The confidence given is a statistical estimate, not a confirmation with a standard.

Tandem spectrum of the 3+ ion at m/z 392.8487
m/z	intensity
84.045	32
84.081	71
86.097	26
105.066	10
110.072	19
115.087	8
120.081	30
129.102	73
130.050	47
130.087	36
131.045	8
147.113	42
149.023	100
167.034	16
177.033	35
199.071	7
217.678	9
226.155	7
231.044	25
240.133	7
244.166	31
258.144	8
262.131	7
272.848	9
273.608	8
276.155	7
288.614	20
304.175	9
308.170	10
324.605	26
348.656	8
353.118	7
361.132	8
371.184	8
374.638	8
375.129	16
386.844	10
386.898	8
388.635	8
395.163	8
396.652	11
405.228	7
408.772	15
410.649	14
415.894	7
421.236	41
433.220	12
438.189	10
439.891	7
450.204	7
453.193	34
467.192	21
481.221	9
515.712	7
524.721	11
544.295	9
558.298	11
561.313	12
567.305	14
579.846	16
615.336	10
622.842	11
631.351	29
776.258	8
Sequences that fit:
1) SQHAADTALPK, carrying a calcium ion in place of two protons (+37.947 Da) at an undetermined site	90%
Source protein: Treacle protein (Tcof1, O08784)
Protein positions: 1093-1103
Taxon: Mus musculus
Identified fragments:
147.11  y1
244.17  y2
481.22  y9²⁺
324.61  b6²⁺
375.13  b7²⁺
410.65  b8²⁺
467.19  b9²⁺
515.71  b10²⁺
129.10  y1-H2O
130.09  y1-NH3
226.16  y2-H2O
199.07  b2-NH3
386.84  parent-H2O³⁺
84.05  Imm-Q-NH3
84.08  Imm-K-NH3
86.10  Imm-L/I
110.07  Imm-H

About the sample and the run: The sample analysed here came from Mus musculus. Sample conditions: strain: NRAS-mutated mouse melanoma cells; material: cultured melanoma cells; medium: HAM F-12 with 10% fetal bovine serum; extract: anti-ARAF immunoprecipitation, on-bead tryptic digest. Protein cleavage by trypsin. Acquisition: HCD on Q Exactive HF-X.